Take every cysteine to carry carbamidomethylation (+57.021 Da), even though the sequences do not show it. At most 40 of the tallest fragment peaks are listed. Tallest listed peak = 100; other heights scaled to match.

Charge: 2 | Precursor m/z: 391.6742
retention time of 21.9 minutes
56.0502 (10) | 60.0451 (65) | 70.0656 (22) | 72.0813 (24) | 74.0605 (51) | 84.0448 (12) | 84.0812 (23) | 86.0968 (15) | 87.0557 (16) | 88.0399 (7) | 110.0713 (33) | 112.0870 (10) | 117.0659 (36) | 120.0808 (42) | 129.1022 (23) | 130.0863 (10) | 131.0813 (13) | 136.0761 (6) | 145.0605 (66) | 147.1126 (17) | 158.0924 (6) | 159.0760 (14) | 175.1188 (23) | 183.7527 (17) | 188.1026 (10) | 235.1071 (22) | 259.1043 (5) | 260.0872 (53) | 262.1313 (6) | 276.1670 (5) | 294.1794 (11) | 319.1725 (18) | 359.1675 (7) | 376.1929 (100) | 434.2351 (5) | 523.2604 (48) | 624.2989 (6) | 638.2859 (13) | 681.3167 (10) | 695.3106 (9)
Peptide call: SGN(+0.98)FGGSR (very strong, 99%)
Modifications: deamidation on N3
Calculated mass: 781.3355 Da
Protein: Heterogeneous nuclear ribonucleoproteins A2/B1 (HNRNPA2B1, P22626)
Location: 318-325
Identified fragments: 60.0451 [a(1)], 112.0870 [immonium R-17], 117.0659 [a(2)], 120.0808 [immonium F], 145.0605 [b(2)], 158.0924 [y(1)-17], 175.1188 [y(1)], 260.0872 [b(3)], 262.1313 [y(5)(2+)], 319.1725 [y(3)], 359.1675 [y(4)-17], 376.1929 [y(4)], 523.2604 [y(5)], 638.2859 [y(6)], 695.3106 [y(7)]

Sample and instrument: The sample under study is from Homo sapiens. Experimental condition: material: high-grade serous ovarian tumour tissue; clinical group: high-grade serous ovarian cancer. The proteins were cleaved with trypsin. These are HCD spectra.